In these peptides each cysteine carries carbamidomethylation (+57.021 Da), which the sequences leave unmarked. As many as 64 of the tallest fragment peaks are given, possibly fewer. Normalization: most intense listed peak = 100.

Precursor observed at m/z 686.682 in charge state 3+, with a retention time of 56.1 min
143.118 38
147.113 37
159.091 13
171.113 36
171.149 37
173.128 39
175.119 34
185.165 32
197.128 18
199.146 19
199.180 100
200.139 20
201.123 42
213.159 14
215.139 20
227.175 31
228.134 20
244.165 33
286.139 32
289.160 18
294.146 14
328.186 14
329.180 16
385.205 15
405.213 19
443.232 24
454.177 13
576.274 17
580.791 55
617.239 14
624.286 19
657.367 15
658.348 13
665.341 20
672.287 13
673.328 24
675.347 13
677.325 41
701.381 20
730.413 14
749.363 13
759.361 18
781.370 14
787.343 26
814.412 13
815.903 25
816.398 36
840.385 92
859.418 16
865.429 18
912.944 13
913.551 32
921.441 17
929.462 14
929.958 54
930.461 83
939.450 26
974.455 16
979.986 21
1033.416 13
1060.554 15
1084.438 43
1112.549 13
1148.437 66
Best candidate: VAVDLKSELEGFKTSCM[Oxidation]K
How sure: 0.90
Could also be: none
Calculated monoisotopic mass: 2057.0173 Da
Share of listed intensity explained: 11%
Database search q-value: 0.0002
Protein: Thymosin beta (100113623, A0A7M7G5R1)
Taxon: Nasonia vitripennis
Observed mass: 2057.024 Da
Peak annotations: y1 = 147.113 | y2 = 294.146 | y3 = 454.177 | y8 = 974.455 | y17^2 = 979.986 | b2 = 171.113 | b4 = 385.205 | a2 = 143.118

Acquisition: Sample from Nasonia vitripennis. Proteolytic enzyme: trypsin. What were the spectra measured on? Q Exactive HF.